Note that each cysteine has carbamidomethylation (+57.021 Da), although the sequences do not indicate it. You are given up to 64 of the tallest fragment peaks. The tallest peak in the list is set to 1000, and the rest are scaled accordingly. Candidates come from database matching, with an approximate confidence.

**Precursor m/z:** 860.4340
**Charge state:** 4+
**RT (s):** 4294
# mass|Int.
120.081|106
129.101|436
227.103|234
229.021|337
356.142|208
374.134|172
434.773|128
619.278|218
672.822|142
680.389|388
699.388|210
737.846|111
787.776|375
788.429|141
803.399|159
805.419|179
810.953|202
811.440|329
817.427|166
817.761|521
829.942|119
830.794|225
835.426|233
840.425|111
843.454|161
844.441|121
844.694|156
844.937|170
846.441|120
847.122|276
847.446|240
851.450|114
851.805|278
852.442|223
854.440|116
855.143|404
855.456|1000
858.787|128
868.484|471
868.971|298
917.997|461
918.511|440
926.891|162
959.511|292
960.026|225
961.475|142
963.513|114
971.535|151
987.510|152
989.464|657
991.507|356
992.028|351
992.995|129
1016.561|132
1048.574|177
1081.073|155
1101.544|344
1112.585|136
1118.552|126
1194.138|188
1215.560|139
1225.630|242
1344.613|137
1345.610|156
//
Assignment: KLNFNGEGEPEELM[Oxidation]VDNWRPAQPLKNRQI, 90%
PTMs: oxidation on M14 | Share of listed intensity explained: 25%
Annotation:
120.081: Imm-F
356.142: EPE internal
434.773: y7^2+
803.399: b7
810.953: y13^2+
817.427: y20^3+
868.484: y14^2+
917.997: y15^2+
961.475: a9
989.464: b9
991.507: y16^2+
1112.585: y18^2+
1215.560: b11
1225.630: y20^2+
1344.613: b12
1345.610: b12 M+1

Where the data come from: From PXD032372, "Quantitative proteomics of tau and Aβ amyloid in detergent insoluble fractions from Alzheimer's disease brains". Sample species: Homo sapiens. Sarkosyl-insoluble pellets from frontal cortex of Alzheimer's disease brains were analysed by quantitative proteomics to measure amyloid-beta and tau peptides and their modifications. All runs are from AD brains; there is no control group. Sample details: material: frontal cortex; clinical group: Alzheimer's disease. Enzyme used for proteolysis: Lys-N. Setup: Orbitrap Eclipse, HCD.